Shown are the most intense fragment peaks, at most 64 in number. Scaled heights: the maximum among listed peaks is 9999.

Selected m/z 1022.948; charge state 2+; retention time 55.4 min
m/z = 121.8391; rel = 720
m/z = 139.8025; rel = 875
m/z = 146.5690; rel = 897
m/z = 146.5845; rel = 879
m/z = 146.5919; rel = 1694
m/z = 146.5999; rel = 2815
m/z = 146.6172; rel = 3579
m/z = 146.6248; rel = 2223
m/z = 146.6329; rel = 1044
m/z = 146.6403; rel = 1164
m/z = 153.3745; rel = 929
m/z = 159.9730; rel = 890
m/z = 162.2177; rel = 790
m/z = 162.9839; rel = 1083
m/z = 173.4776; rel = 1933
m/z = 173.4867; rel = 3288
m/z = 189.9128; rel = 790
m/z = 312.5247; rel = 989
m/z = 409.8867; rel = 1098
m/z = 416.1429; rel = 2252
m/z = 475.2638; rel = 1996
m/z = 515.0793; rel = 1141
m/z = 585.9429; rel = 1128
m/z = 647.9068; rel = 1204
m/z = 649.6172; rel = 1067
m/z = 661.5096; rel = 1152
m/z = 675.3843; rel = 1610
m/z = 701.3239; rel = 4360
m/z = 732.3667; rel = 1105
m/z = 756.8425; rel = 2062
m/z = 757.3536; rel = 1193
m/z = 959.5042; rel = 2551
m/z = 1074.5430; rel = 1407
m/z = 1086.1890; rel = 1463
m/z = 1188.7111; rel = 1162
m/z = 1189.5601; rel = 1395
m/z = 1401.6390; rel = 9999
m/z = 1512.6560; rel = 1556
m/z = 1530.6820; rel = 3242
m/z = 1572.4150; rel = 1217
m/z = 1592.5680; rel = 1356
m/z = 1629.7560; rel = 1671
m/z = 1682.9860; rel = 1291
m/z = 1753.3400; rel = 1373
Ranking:
1) DGNEVEPDDDHFSIGVGSR (confidence 0.90)
PTMs: none; Elemental formula: C84H125N25O35; Matched intensity: 44%
Assignments: 475.2638: y(5); 675.3843: y(7); 959.5042: y(9); 1074.5430: y(10); 1189.5601: y(11); 1401.6390: y(13); 701.3239: y(13)(2+); 1530.6820: y(14); 1629.7560: y(15); 416.1429: b(4); 1512.6560: y(14)-H2O; 756.8425: y(14)-H2O(2+)

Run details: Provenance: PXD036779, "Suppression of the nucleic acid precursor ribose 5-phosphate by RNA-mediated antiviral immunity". organism=Homo sapiens. The sample: strain: HEK293 (PKR suppressed); material: cells; time: 48 h after transfection; extract: GFP-Trap pull-down, tryptic digest. enzyme=trypsin. Spectra were acquired on Orbitrap Fusion.